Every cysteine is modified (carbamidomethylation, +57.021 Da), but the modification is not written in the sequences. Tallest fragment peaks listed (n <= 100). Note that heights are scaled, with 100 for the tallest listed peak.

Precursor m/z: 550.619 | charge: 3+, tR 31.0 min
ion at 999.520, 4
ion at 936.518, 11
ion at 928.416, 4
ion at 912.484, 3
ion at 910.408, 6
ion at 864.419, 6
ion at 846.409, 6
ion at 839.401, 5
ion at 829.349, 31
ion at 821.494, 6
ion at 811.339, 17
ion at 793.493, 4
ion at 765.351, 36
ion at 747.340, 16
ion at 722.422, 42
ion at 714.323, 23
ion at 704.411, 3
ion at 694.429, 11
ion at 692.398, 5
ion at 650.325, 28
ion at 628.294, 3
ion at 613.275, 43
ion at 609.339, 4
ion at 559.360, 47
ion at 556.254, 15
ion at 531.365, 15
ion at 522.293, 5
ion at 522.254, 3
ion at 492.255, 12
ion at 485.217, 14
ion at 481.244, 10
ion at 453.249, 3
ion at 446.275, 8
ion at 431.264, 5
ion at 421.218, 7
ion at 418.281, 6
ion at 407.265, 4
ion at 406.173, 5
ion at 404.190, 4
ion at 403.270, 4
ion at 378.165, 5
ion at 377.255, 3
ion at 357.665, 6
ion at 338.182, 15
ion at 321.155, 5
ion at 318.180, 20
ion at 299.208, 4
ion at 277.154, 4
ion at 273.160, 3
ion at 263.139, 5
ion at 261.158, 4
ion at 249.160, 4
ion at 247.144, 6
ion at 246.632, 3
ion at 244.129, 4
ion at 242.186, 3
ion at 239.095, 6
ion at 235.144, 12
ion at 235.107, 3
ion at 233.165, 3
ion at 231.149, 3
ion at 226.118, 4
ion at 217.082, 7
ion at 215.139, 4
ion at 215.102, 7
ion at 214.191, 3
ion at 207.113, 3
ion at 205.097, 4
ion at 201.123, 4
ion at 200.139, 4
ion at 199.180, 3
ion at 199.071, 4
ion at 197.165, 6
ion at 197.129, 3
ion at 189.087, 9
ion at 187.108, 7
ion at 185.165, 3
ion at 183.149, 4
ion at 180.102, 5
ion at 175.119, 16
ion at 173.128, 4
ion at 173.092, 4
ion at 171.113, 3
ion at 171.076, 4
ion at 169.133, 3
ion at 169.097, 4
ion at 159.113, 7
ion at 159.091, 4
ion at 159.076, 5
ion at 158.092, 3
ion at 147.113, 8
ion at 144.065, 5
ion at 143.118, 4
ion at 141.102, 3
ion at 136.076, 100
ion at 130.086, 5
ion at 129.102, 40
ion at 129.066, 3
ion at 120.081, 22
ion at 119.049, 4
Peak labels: y1 at 175.119, y2 at 338.182, y3 at 485.217, y4 at 556.254, y5 at 613.275, y6 at 714.323, y6^2 at 357.665, y7 at 829.349, y8 at 928.416, b2 at 242.186, b3 at 299.208, b4 at 446.275, b5 at 559.360, b6 at 722.422, b7 at 821.494, b8 at 936.518, y1-NH3 at 158.092, y2-NH3 at 321.155, y3-CH4SO at 421.218, y4-CH4SO at 492.255, y6-CH4SO at 650.325, y7-CH4SO at 765.351, y7-H2O at 811.339, y7-H2O^2 at 406.173, y8-CH4SO at 864.419, y8-H2O at 910.408, b3-H2O^2 at 141.102, b6-H2O at 704.411, a2 at 214.191, a4 at 418.281, a5 at 531.365, a6 at 694.429, a7 at 793.493, internal GA at 129.066, internal LG-CO at 143.118, internal TG at 159.076, internal LG at 171.113, internal VD-CO at 187.108, internal DT-CO at 189.087, internal DT-H2O at 199.071, internal GF at 205.097, internal VD at 215.102, internal DT at 217.082, internal FI-CO at 233.165, internal YV-CO at 235.144, internal IY-CO at 249.160, internal FI at 261.158, internal YV at 263.139, internal IY at 277.154, internal LGF at 318.180, internal YVD at 378.165, internal LGFI at 431.264, internal GFIY at 481.244, imm(F) at 120.081, imm(Y) at 136.076
Potential peptides:
1. KLGFIYVDTGAM(+15.99)YR | almost certain
Backbone bonds with an ion: 12 of 13
Source protein: Cytidylate kinase (cmk, C7GDI1)
Taxon: Roseburia intestinalis

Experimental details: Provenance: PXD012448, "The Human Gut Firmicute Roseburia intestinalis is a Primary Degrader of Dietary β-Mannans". The sample derives from Roseburia intestinalis L1-82. Sample conditions: strain: L1-82; genome: PRJNA30005; medium: YCFA with 0.5% glucose; time: mid-exponential phase. Cleavage enzyme: trypsin. Acquisition details: instrument Q Exactive, fragmentation HCD.